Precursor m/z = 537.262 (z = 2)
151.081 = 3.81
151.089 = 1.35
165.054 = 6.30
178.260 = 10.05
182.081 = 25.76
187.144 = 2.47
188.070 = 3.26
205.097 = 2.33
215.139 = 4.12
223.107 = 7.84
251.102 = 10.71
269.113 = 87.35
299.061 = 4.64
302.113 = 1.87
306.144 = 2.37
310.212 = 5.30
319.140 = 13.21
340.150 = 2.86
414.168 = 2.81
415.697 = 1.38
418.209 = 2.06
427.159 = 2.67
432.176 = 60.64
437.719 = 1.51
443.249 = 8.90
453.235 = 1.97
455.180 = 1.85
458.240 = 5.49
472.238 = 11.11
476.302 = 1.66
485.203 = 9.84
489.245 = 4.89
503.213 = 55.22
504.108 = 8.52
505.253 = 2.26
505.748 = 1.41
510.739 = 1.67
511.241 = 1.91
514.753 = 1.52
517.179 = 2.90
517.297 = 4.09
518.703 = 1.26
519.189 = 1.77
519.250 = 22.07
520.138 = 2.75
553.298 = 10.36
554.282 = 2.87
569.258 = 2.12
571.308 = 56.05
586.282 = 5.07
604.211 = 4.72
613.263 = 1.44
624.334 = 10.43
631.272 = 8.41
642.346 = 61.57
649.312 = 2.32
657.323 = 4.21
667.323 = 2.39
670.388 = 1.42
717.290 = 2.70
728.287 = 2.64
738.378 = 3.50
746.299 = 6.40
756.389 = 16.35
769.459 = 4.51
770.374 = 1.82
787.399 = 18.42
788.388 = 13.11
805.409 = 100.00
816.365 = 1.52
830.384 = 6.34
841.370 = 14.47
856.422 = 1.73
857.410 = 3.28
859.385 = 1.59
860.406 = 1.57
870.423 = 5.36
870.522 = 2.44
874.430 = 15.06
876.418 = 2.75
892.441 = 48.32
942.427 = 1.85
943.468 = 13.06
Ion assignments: 182.081 -> y_1, 187.144 -> a_2, 215.139 -> b_2, 251.102 -> y_2-H2O, 269.113 -> y_2, 310.212 -> b_3-H2O, 414.168 -> y_3-H2O, 432.176 -> y_3, 443.249 -> b_4, 485.203 -> y_4-H2O, 503.213 -> y_4, 553.298 -> b_5-H2O, 554.282 -> b_5-NH3, 571.308 -> b_5, 613.263 -> y_5-H2O, 624.334 -> b_6-H2O, 631.272 -> y_5, 642.346 -> b_6, 728.287 -> y_6-H2O, 746.299 -> y_6, 787.399 -> b_7-H2O, 788.388 -> b_7-NH3, 805.409 -> b_7, 841.370 -> y_7-H2O, 859.385 -> y_7, 874.430 -> b_8-H2O, 892.441 -> b_8, 942.427 -> y_8-H2O
Assignment: LTLDQAYSY (99%)
Modifications: none
Backbone bonds with an ion: 7 of 8
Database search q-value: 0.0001
Source protein: Tryptophan--tRNA ligase, cytoplasmic (WARS1, P23381)
Position in protein: 206-214
Organism: Homo sapiens
Residues the ladder does not order: L1-T2

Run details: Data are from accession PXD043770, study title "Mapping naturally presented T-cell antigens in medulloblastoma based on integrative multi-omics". In terms of species, the sample is from Homo sapiens. Sample conditions: material: brain tumor tissue; clinical group: medulloblastoma; extract: HLA class I immunoprecipitation (W6/32). No protease was used to prepare these peptides. How were the spectra acquired? On Orbitrap Fusion Lumos, using CID.